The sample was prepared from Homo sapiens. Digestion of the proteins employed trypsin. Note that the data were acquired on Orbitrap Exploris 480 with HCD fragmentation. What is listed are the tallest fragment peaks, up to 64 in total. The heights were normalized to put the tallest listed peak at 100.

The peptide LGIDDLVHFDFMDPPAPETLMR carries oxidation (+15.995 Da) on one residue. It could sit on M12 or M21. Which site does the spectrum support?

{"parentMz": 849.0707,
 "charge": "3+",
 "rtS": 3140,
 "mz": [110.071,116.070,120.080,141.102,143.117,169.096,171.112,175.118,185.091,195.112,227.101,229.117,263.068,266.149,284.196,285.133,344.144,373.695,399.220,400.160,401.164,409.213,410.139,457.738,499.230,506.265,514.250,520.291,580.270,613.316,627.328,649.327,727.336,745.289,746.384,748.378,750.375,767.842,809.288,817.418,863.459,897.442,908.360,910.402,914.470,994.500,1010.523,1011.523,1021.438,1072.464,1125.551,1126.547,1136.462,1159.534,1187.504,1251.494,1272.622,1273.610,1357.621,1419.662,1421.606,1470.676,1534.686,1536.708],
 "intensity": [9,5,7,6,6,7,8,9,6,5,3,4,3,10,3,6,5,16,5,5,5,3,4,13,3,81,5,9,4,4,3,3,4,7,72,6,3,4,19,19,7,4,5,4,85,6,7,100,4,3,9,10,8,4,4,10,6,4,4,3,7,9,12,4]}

The observation of y9++ at 506.265, y8 at 914.470 and y9 at 1011.523 is consistent with M12 and inconsistent with M21. Site: M12. Peptide: LGIDDLVHFDFM(ox)DPPAPETLMR.

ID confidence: 99%
Labelled peaks:
* 175.12 = y1 +R
* 520.29 = y4 +TLM
* 649.33 = y5 +E
* 746.38 = y6 +P
* 373.70 = y6++
* 817.42 = y7 +A
* 409.21 = y7++
* 914.47 = y8 +P
* 457.74 = y8++
* 1011.52 = y9 +P
* 506.27 = y9++
* 1126.55 = y10 +D
* 910.40 = y15++
* 171.11 = b2 +LG
* 284.20 = b3 +I
* 399.22 = b4 +D
* 514.25 = b5 +D
* 627.33 = b6 +L
* 863.46 = b8 +VH
* 1010.52 = b9 +F
* 1125.55 = b10 +D
* 1272.62 = b11 +F
* 1419.66 = b12 +M(ox)
* 1534.69 = b13 +D
* 767.84 = b13++
* 897.44 = y8-NH3
* 994.50 = y9-NH3
* 1470.68 = b13-CH4SO
* 143.12 = a2
* 141.10 = int. PA-CO
* 169.10 = int. PA
* 195.11 = int. PP
* 227.10 = int. PE
* 229.12 = int. ID
* 263.07 = int. M(ox)D
* 266.15 = int. PPA
* 285.13 = int. HF
* 344.14 = int. IDD
* 400.16 = int. HFD
* 401.16 = int. GIDD
* 410.14 = int. DFM(ox)
* 499.23 = int. VHFD
* 110.07 = imm H
* 120.08 = imm F